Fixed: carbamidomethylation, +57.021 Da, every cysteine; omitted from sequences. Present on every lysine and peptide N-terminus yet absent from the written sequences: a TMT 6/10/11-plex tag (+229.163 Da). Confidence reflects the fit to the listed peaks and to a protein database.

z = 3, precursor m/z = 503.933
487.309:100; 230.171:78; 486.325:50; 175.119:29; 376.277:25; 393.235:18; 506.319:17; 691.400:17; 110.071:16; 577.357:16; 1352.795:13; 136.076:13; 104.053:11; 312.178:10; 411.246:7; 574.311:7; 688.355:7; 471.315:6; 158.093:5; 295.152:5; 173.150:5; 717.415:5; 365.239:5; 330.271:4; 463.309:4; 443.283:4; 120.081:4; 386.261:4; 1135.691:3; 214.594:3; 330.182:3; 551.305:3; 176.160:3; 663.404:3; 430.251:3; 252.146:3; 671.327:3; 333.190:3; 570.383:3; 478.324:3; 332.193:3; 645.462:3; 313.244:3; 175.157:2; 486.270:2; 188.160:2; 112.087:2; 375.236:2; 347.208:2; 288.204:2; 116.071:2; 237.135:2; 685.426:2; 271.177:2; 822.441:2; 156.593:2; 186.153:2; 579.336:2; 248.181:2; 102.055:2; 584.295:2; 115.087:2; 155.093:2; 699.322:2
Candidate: YLANMNYVHR (99%)
Explained intensity: 48%; Backbone bonds with an ion: 9 of 9; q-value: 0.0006; Protein match: Ephrin type-A receptor 2 (EPHA2, P29317); Protein positions: 729-738; Organism: Homo sapiens; Observed mass: 1508.777 Da; Order not shown by the fragments: none
Assigned peaks: 104.05 = Imm-M, 110.07 = Imm-H, 112.09 = Imm-R-NH3, 136.08 = Imm-Y, 156.59 = y2²⁺, 158.09 = y1-NH3, 175.12 = y1, 230.17 = tag ion, 295.15 = y2-NH3, 312.18 = y2, 365.24 = a1, 393.24 = b1, 411.25 = y3, 478.32 = a2, 506.32 = b2, 574.31 = y4, 577.36 = b3, 663.40 = a4, 671.33 = y5-NH3, 688.36 = y5, 691.40 = b4, 822.44 = b5

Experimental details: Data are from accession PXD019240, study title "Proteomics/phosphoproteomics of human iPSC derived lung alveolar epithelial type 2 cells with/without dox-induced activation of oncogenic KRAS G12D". The biological material was derived from Homo sapiens. Experimental condition: strain: iPSC line with NKX2-1 GFP and SFTPC tdTomato reporters; material: iPSC-derived alveolar epithelial type 2 cells; genotype: doxycycline-inducible KRAS G12D in AAVS1; extract: whole proteome; tmt mix: doxycycline vs vehicle. For digestion, trypsin was used. These spectra were measured on Q Exactive HF-X. Where isotope peaks gave a fragment's charge, it was converted to its singly charged m/z.